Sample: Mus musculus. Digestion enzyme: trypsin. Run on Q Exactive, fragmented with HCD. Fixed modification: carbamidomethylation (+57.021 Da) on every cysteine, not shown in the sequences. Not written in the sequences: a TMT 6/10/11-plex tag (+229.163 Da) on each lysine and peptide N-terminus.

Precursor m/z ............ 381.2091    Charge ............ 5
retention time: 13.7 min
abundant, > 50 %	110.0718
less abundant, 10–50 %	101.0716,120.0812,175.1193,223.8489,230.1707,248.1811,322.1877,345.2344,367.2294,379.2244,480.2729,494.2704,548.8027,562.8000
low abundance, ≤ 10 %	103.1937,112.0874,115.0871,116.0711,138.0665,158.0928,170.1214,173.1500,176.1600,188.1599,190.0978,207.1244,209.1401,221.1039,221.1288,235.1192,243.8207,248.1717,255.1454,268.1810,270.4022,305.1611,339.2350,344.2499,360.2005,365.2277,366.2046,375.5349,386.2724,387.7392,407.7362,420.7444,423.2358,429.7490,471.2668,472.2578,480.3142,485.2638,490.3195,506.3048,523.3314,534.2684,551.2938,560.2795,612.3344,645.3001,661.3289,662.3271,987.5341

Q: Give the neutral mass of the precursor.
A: 1901.009 Da, where the mass equals 5 times (m/z − 1.00728).

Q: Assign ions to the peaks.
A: 175.1193 -> y1 +R | 322.1877 -> y2 +F | 423.2358 -> y3 +T | 551.2938 -> y4 +Q | 386.2724 -> b1 +R | 523.3314 -> b2 +H | 379.2244 -> b4^2 +PH | 429.7490 -> b5^2 +T | 987.5341 -> b6 +E | 494.2704 -> b6^2 | 562.8000 -> b7^2 +H | 375.5349 -> b7^3 | 612.3344 -> b8^2 +V | 158.0928 -> y1-NH3 | 305.1611 -> y2-NH3 | 534.2684 -> y4-NH3 | 662.3271 -> y5-NH3 | 506.3048 -> b2-NH3 | 420.7444 -> b5-H2O^2 | 485.2638 -> b6-H2O^2 | 207.1244 -> int. HP-CO | 235.1192 -> int. HP | 101.0716 -> Q immonium | 110.0718 -> H immonium | 112.0874 -> R-NH3 immonium | 120.0812 -> F immonium | 230.1707 -> cleaved tag

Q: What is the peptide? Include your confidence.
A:
1. RHPHTEHVQQTFR [fairly confident, 90%]